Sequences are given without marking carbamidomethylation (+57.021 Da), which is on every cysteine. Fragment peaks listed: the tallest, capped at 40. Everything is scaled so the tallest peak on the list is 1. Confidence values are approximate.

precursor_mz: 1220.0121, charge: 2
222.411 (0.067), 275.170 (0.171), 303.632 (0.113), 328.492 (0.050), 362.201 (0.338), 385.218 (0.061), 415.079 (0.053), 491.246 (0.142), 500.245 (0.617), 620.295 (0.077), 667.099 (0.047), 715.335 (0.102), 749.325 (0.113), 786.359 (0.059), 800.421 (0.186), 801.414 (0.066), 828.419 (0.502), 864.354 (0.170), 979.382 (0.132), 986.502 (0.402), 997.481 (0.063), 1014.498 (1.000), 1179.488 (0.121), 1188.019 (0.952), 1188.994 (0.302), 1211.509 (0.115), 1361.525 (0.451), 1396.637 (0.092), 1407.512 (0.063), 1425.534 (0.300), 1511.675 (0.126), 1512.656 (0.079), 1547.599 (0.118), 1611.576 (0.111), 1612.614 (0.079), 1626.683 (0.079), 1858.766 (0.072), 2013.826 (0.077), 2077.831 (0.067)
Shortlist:
#1 RVEDQSIWPSM[Oxidation]DDDEEESGAK | near certain
Formula: C99H151N27O43S
Theoretical neutral mass: 2438.0180 Da
Cleavages seen: 11 of 20
Protein match: Transmembrane protein 115 (TMEM115, Q12893)
Taxon: Homo sapiens
Stretches of unproven order: R1-E3, Q5-S6, P9-D12, G19-K21
Fragment ions:
  275.170 y3
  362.201 y4
  385.218 b3
  491.246 y5
  500.245 b4
  715.335 b6
  749.325 y7
  800.421 a7
  828.419 b7
  864.354 y8
  979.382 y9
  986.502 a8
  1014.498 b8
  1188.019 p-CH4SO++
  1211.509 p-NH3++
  1361.525 y13-CH4SO
  1396.637 b12-CH4SO
  1407.512 y13-H2O
  1425.534 y13
  1511.675 b13-CH4SO
  2013.826 b17-CH4SO
  2077.831 b17

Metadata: Organisms in this study: Caenorhabditis elegans and Homo sapiens. Enzyme: trypsin. Instrument: Q Exactive HF, HCD.